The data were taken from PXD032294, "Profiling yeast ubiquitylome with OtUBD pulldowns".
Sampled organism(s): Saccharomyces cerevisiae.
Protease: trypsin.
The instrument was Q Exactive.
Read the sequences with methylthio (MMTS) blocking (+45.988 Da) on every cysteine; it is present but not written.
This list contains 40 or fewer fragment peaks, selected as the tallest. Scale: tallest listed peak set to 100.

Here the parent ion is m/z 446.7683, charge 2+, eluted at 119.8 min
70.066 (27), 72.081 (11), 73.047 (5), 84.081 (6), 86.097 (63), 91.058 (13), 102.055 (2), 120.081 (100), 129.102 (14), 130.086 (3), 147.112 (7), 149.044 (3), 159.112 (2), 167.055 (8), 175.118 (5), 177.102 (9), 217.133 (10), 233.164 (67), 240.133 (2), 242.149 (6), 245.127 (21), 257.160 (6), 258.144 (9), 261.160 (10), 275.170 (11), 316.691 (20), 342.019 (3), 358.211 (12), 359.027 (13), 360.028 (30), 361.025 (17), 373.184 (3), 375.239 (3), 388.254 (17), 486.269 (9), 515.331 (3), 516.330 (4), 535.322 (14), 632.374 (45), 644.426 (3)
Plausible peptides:
1. FLPFLQK: 99%
Chemical formula: C46H69N9O9
Monoisotopic mass: 891.5218 Da
Precursor mass error: +0.2 ppm
Explained intensity: 77%
Species: Saccharomyces cerevisiae
Observed mass: 891.522 Da
Stretches of unproven order: F1-L2
Annotation: imm(P) = 70.066, imm(K-NH3) = 84.081, imm(L/I) = 86.097, imm(F) = 120.081, y1-H2O = 129.102, y1-NH3 = 130.086, y1 = 147.112, internal-PF-CO = 217.133, a2 = 233.164, internal-LQ = 242.149, internal-PF = 245.127, y2-H2O = 257.160, y2-NH3 = 258.144, b2 = 261.160, y2 = 275.170, y5²⁺ = 316.691, b3 = 358.211, y3 = 388.254, internal-PFLQ = 486.269, y4 = 535.322, y5 = 632.374